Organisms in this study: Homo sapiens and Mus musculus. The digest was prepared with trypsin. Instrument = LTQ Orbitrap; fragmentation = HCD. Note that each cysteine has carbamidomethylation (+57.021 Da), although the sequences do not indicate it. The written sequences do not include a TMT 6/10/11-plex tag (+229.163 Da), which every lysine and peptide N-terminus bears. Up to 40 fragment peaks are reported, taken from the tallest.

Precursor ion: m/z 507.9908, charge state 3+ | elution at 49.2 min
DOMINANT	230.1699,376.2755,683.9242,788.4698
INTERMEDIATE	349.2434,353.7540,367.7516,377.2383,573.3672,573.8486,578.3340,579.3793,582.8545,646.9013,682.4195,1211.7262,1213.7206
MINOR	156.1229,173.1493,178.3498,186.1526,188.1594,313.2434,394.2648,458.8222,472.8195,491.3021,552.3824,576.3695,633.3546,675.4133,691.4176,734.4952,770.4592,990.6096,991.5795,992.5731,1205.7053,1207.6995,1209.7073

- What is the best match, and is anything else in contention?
  FKPLSDK (firm, 99%)

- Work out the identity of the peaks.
  cleaved tag (230.1699), a1 (349.2434), b2 2+ (367.7516), y1 (376.2755), b1 (377.2383), b4 2+ (472.8195), y2 (491.3021), y6 2+ (573.3672), b6 2+ (573.8486), y3 (578.3340), y4 (691.4176), b2 (734.4952), y5-H2O (770.4592), y5 (788.4698)

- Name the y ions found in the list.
  y1, y2, y3, y4, y5 and y6.

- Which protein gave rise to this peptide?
  Replication factor C subunit 4 (RFC4, P35249, Homo sapiens), residues 199 to 205; the same sequence is also encoded elsewhere (other genes: 1).

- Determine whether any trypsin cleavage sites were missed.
  Missed sites: 0.